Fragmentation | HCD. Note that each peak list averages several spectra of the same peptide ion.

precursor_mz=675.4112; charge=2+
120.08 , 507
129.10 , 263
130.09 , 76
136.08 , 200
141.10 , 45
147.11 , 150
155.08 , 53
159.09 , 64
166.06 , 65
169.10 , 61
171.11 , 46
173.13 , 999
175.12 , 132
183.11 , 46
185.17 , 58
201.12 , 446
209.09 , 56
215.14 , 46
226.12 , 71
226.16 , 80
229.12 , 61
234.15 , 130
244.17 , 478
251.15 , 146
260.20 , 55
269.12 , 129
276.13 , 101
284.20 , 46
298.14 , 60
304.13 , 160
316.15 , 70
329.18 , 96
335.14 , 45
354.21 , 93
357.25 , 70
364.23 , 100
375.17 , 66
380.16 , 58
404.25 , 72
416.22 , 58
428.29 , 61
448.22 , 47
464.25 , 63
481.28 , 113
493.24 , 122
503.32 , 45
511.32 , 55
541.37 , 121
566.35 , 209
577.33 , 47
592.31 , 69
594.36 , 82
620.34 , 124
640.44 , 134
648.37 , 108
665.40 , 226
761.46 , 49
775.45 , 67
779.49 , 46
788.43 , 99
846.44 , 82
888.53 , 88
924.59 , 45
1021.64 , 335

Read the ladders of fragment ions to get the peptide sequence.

In neutral form, the 2+ precursor at m/z 675.4112 has a mass of 1348.808 Da.

Reading the y ions from the C-terminus, with water plus a proton (19.018) as the start:
y1 147.11: +128.09 = K
y2 244.17: +97.06 = P
y3 357.25: +113.08 = L/I
y4 428.29: +71.04 = A
y5 541.37: +113.08 = L/I
y6 640.44: +99.07 = V
y ion 924.59: +284.15 = a gap, perhaps Q + R
y ion 1021.64: +97.05 = P
The gap from the last y ion to the whole peptide (MH+) is 328.18, which corresponds to residues left unassigned

We read the b series from the N-terminus, starting from a proton (1.007):
b2 201.12: +200.11 = a gap, perhaps L/I + S, or T + V
b3 329.18: +128.06 = Q

Result: <200.11>QP<284.15>VLALPK, incomplete where a mass is shown. Each L may be isoleucine.

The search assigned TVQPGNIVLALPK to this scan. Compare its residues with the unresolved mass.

200.11: TV, 200.116 by calculation
284.15: GNI, 284.148 by calculation
The whole peptide comes to 1348.808 Da, against 1348.808 measured.

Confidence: 0.99
Labelled peaks:
129.10	y1-H2O
130.09	y1-NH3
147.11	y1
173.13	a2
183.11	b2-H2O
201.12	b2
226.16	y2-H2O
244.17	y2
269.12	int. PGN
284.20	int. VLA
329.18	b3
357.25	y3
428.29	y4
481.28	int. PGNIV
511.32	y10^2
541.37	y5
594.36	int. PGNIVL
640.44	y6
924.59	y9
1021.64	y10